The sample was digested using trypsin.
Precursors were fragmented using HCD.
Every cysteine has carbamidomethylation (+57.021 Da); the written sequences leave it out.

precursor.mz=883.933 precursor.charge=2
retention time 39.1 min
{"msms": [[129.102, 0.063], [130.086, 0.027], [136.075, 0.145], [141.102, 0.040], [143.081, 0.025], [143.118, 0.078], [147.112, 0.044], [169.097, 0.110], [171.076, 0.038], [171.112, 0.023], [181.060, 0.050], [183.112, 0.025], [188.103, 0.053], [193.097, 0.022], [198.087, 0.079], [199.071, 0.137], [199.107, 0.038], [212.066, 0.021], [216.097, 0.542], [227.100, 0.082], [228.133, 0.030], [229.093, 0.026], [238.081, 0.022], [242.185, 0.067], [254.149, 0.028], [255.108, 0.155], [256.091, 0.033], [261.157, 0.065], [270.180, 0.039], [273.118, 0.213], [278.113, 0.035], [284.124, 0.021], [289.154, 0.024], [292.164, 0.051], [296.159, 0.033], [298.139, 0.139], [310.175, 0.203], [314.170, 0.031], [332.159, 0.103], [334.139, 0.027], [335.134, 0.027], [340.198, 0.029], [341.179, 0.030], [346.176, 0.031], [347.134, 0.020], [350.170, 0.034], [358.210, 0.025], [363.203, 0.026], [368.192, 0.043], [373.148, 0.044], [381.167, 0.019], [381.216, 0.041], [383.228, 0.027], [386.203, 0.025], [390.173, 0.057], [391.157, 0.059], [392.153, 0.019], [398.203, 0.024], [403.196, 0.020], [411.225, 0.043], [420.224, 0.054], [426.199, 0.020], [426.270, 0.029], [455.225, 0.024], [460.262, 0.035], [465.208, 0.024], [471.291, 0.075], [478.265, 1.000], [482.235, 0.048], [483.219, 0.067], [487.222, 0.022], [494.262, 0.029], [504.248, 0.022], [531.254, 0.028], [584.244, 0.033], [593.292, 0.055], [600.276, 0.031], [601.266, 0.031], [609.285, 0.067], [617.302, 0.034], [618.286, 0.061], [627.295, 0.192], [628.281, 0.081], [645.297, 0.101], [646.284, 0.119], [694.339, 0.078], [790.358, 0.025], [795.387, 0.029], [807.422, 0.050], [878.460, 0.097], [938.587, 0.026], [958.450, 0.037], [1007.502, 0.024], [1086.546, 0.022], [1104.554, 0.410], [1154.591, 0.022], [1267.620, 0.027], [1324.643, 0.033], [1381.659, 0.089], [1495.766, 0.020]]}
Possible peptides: {"NTGLGGYPEALTDPAYK": "99%"}
Modified residues: none
Chemical formula: C79H119N19O27
Matched intensity: 75%
Bond coverage: 15 of 16
Ion assignments:
mz,ion
129.102,y1-H2O
130.086,y1-NH3
136.075,Imm-Y
141.102,PA-CO internal
143.118,GL-CO internal
147.112,y1
169.097,PA internal
171.112,GL internal
188.103,a2
198.087,b2-H2O
199.071,b2-NH3
199.107,PE-CO internal
216.097,b2
227.100,PE internal
228.133,GLG internal
255.108,b3-H2O
256.091,b3-NH3
273.118,b3
278.113,GGY internal
284.124,DPA internal
292.164,y2-H2O
296.159,EAL-H2O internal
298.139,PEA internal
310.175,y2
314.170,EAL internal
332.159,PAY internal
358.210,a4
363.203,y3-H2O
368.192,b4-H2O
381.216,y3
386.203,b4
411.225,PEAL internal
426.199,b5-NH3
478.265,y4
482.235,b6-H2O
483.219,b6-NH3
593.292,y5
627.295,PEALTD internal
645.297,b7-H2O
646.284,b7-NH3
694.339,y6
807.422,y7
878.460,y8
1007.502,y9
1086.546,y10-H2O
1104.554,y10
1267.620,y11
1324.643,y12
1381.659,y13